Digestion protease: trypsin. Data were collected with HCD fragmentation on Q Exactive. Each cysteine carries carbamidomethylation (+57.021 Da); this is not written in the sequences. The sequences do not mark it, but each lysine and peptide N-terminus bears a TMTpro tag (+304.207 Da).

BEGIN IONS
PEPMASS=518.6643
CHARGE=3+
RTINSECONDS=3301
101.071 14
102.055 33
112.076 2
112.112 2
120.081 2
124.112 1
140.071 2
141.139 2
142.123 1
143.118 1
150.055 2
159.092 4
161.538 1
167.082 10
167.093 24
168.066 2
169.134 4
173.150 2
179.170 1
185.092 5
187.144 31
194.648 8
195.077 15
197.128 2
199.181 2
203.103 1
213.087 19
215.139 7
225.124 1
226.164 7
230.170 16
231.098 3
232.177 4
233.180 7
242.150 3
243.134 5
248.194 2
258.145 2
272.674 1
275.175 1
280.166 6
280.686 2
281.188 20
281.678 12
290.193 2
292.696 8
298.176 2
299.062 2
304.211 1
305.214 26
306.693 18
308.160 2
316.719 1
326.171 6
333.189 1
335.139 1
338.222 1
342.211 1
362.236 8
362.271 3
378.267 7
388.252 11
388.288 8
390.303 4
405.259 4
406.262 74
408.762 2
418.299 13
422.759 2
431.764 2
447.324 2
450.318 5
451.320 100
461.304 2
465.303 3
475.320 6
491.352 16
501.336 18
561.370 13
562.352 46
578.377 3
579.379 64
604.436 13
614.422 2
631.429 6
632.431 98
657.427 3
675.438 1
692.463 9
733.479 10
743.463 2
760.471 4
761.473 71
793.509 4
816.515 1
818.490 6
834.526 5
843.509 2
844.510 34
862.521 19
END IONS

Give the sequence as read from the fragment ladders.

Precursor at m/z 518.6643 and 3+, hence neutral mass 1552.971 Da.

The y series is read from the C-terminus and starts from water plus a proton (19.018):
y1 451.320: +432.302 = K(+304.21)
y2 579.379: +128.059 = Q
y3 692.463: +113.084 = L/I
y4 793.509: +101.046 = T
Intact peptide (MH+) less the final y ion: 760.47 = a gap, left open

For the b series, read from the N-terminus and start from a proton (1.007):
b1 406.262: +405.255 = T with the terminal +304.21
b3 632.431: +226.169 = perhaps L/I + L/I
b4 761.473: +129.042 = E
b5 862.521: +101.048 = T
Interval from the last b ion to the full peptide (MH+ less H2O): 673.45 = a gap, left open

These steps get as far as T[226.169 Da]ETLQK, leaving the gaps open. L is written for L/I.

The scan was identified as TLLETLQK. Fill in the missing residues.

226.169 Da is LL, whose residues add up to 226.168.
Calculated mass 1552.969 Da; observed 1552.971 Da.

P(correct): 98%
Peak assignments:
  451.320 y1
  226.164 y1²⁺
  579.379 y2
  290.193 y2²⁺
  692.463 y3
  793.509 y4
  406.262 b1
  632.431 b3
  761.473 b4
  862.521 b5
  561.370 y2-H2O
  562.352 y2-NH3
  281.678 y2-NH3²⁺
  675.438 y3-NH3
  338.222 y3-NH3²⁺
  388.252 y4-H2O²⁺
  501.336 b2-H2O
  614.422 b3-H2O
  743.463 b4-H2O
  844.510 b5-H2O
  378.267 a1
  491.352 a2
  604.436 a3
  733.479 a4
  834.526 a5
  187.144 internal TL-CO
  197.128 internal TL-H2O
  203.103 internal ET-CO
  213.087 internal ET-H2O
  215.139 internal TL
  225.124 internal LE-H2O
  231.098 internal ET
  242.150 internal LQ
  243.134 internal LE
  101.071 immonium Q
  102.055 immonium E
  305.214 intact tag